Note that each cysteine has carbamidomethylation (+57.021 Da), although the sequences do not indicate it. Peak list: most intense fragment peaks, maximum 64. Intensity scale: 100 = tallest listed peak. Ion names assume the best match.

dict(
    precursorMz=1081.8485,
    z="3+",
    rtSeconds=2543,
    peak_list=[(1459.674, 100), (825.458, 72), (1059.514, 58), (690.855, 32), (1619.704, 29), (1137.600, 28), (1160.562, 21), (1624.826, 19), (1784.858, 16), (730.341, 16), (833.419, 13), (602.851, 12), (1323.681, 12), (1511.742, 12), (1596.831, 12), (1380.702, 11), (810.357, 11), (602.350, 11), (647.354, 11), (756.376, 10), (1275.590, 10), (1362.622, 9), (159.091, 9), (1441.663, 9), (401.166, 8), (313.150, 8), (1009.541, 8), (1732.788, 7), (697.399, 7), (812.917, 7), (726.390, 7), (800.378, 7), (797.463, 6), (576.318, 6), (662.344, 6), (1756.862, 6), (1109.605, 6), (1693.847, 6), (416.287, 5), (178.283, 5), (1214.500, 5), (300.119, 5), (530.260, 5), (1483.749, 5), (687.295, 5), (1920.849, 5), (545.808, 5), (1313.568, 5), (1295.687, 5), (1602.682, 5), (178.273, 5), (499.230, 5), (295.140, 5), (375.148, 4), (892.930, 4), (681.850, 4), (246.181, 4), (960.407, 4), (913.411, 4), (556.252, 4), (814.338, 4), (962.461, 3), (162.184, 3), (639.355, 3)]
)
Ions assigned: 246.18 y2 | 416.29 y4 | 576.32 y5 | 647.35 y6 | 833.42 y8 | 962.46 y9 | 1059.51 y10 | 530.26 y10 2+ | 1160.56 y11 | 1275.59 y12 | 1362.62 y13 | 1459.67 y14 | 730.34 y14 2+ | 1619.70 y15 | 810.36 y15 2+ | 1732.79 y16 | 1920.85 y18 | 697.40 b7 | 825.46 b8 | 1009.54 b10 | 1137.60 b11 | 1323.68 b12 | 662.34 b12 2+ | 1380.70 b13 | 690.86 b13 2+ | 1511.74 b14 | 756.38 b14 2+ | 1624.83 b15 | 812.92 b15 2+ | 1784.86 b16 | 892.93 b16 2+ | 1441.66 y14-H2O | 1602.68 y15-NH3 | 681.85 b13-H2O 2+ | 797.46 a8 | 1109.61 a11 | 1295.69 a12 | 1483.75 a14 | 1596.83 a15 | 1756.86 a16 | 295.14 QPS-H2O internal | 300.12 PSD internal | 313.15 QPS internal | 375.15 WGM internal | 401.17 PSDT internal | 499.23 PSQW internal | 556.25 PSQWG internal | 687.30 PSQWGM internal | 159.09 immonium W
Peptide matches:
1) VSGPRSLQPSQWGMLCPSDTPEGEACGLVK (very high)
Calculated mass: 3242.5159 Da | Matched intensity: 89% | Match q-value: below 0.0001 | Precursor neutral mass: 3242.524 Da | Residues the ladder does not order: V1-L7, P9-S10, G23-E24, G27-L28, V29-K30

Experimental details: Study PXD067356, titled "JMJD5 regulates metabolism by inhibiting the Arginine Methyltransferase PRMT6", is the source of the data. Species in the dataset: Homo sapiens and Mus musculus. Digestion was done with trypsin. Instrument = Orbitrap Fusion Lumos; fragmentation = HCD.